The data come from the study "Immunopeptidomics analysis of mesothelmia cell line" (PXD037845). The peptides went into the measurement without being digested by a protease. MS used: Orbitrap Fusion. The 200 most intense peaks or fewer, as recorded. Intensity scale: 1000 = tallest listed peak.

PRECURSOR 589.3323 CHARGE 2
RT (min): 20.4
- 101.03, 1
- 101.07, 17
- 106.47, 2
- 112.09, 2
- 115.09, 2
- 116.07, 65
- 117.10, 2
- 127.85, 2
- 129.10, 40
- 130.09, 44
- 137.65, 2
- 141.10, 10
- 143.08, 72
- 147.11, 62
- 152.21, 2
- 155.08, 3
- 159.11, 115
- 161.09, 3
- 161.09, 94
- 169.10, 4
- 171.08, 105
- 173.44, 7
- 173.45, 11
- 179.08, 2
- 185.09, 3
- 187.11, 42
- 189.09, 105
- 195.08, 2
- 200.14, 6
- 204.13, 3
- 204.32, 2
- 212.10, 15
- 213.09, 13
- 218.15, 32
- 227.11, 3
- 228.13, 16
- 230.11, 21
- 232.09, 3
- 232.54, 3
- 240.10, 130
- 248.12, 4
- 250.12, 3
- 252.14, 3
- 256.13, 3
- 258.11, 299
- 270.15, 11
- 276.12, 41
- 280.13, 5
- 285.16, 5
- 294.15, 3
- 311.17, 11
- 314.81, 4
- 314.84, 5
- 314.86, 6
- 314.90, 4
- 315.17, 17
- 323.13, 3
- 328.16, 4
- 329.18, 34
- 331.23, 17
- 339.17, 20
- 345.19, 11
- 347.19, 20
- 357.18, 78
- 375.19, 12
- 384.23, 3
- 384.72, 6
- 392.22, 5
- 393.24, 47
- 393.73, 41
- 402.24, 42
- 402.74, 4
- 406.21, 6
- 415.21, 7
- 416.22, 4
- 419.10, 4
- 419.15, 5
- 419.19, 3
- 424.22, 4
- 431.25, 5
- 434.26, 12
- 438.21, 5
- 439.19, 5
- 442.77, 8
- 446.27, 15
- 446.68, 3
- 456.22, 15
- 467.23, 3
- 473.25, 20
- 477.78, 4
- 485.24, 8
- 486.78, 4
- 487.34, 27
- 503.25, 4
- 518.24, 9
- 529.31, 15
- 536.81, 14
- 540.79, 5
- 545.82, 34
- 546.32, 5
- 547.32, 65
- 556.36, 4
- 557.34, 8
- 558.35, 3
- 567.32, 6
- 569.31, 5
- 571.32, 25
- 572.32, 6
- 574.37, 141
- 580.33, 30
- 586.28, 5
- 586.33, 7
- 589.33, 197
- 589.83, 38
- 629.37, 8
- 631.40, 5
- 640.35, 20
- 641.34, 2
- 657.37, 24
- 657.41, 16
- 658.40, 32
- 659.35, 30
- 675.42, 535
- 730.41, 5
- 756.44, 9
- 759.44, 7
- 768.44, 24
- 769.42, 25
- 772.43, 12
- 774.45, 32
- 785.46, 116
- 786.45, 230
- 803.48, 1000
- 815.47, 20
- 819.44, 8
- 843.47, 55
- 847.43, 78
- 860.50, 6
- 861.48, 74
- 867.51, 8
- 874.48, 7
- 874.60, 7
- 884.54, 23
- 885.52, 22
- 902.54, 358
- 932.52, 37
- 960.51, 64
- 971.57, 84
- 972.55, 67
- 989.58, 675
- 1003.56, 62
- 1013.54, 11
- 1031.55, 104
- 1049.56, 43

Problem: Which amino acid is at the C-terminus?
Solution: Residue: lysine (K).

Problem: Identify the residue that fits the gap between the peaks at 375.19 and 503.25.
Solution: Delta = 128.06; match: glutamine (Q) (residue mass 128.06).

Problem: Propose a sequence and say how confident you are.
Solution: STSVQTSRLAK
Match confidence: 99%
Runners-up: none

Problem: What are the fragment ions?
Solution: y7 at 803.48; y9 at 989.58; y6 at 675.42; y8 at 902.54; b3-H2O at 258.11; y7-NH3 at 786.45; parent 2+ at 589.33; y5 at 574.37; y7-H2O at 785.46; SV-CO internal at 159.11; b2 at 189.09; b2-H2O at 171.08; b10 at 1031.55; a2 at 161.09; y9-H2O at 971.57; b4-H2O at 357.18; b8 at 847.43; y9-NH3 at 972.55; b9 at 960.51; a10 at 1003.56; y1 at 147.11; y7-H2O 2+ at 393.24; y1-NH3 at 130.09; y7 2+ at 402.24; SV internal at 187.11; y7-NH3 2+ at 393.73; b3 at 276.12; y1-H2O at 129.10; parent 2+ isotope at 589.83; a9 at 932.52; y10 2+ at 545.82; VQT internal at 329.18; y2 at 218.15; parent-H2O 2+ at 580.33; y4 at 487.34; y8-H2O at 884.54; y8-NH3 at 885.52; QT internal at 230.11; QTSR internal at 473.25; a4 at 347.19; SVQ internal at 315.17; immonium Q at 101.07; y3 at 331.23; VQ internal at 228.13; y6-H2O at 657.41; QT-H2O internal at 212.10; y10-H2O 2+ at 536.81; b4 at 375.19; TSR internal at 345.19; VQT-H2O internal at 311.17; b10-H2O at 1013.54; a8 at 819.44; y5-NH3 at 557.34; y8-H2O 2+ at 442.77; b5-H2O at 485.24; b8-H2O 2+ at 415.21; y2-H2O at 200.14; b6-H2O at 586.28; y10 2+ isotope at 546.32; a3 at 248.12; TSVQ internal at 416.22; b8 2+ at 424.22; y9-NH3 2+ at 486.78; y5-H2O at 556.36; b5 at 503.25; y7 2+ isotope at 402.74; SV-H2O internal at 169.10; y5-NH3 isotope at 558.35; immonium R-NH3 at 112.09

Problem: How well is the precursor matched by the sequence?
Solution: Theoretical m/z = 589.3304, thus error = +3.2 ppm.